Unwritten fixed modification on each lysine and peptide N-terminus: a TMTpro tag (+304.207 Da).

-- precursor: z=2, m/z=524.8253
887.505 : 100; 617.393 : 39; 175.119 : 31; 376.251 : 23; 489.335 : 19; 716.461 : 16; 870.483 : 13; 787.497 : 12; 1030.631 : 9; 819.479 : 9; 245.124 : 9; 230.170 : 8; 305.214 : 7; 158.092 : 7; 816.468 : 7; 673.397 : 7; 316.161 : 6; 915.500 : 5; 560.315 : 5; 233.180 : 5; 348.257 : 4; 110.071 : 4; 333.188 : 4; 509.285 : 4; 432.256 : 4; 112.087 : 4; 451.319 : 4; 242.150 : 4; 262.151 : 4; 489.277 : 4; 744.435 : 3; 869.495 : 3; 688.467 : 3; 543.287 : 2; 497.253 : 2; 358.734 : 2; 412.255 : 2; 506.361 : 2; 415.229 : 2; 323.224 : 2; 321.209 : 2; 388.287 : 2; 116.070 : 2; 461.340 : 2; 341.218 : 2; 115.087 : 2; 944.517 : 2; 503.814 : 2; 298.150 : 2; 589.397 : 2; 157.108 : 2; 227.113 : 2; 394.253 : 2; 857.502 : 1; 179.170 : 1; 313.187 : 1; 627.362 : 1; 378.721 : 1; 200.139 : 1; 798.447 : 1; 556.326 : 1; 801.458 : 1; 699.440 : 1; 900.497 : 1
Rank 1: AIQVASR (prob. 0.99)
Molecular formula: C39[13C]7H82N12[15N]2O13 | Backbone bonds with an ion: 6 of 6 | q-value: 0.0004 | Source protein: Pleckstrin (Plek, Q9JHK5) | Residues: 341-347 | Species: Mus musculus | Precursor neutral mass: 1047.636 Da | Order not fixed by the main ion series: none
Peaks accounted for: 617.393 is b3; 175.119 is y1; 376.251 is b1; 489.335 is b2; 716.461 is b4; 787.497 is b5; 245.124 is y2-NH3; 305.214 is tag ion; 158.092 is y1-NH3; 673.397 is y6; 316.161 is y3-NH3; 560.315 is y5; 348.257 is a1; 333.188 is y3; 432.256 is y4; 112.087 is immonium R-NH3; 242.150 is internal-IQ; 262.151 is y2; 688.467 is a4; 543.287 is y5-NH3; 412.255 is internal-IQVA; 415.229 is y4-NH3; 461.340 is a2; 341.218 is internal-IQV; 589.397 is a3; 157.108 is y1-H2O; 857.502 is b6-NH3; 699.440 is b4-NH3

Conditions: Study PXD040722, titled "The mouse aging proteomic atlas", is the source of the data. The sample analysed here came from Mus musculus. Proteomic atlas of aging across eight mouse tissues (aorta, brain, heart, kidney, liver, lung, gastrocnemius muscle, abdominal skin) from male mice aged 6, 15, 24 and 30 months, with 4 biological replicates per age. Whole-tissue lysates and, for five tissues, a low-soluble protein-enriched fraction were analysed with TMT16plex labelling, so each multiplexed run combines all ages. Sample conditions: strain: C57BL/6J; genotype: wild type; mixed in run: ages 6, 15, 24 and 30 months. enzyme=trypsin. The data come from Orbitrap Fusion Lumos.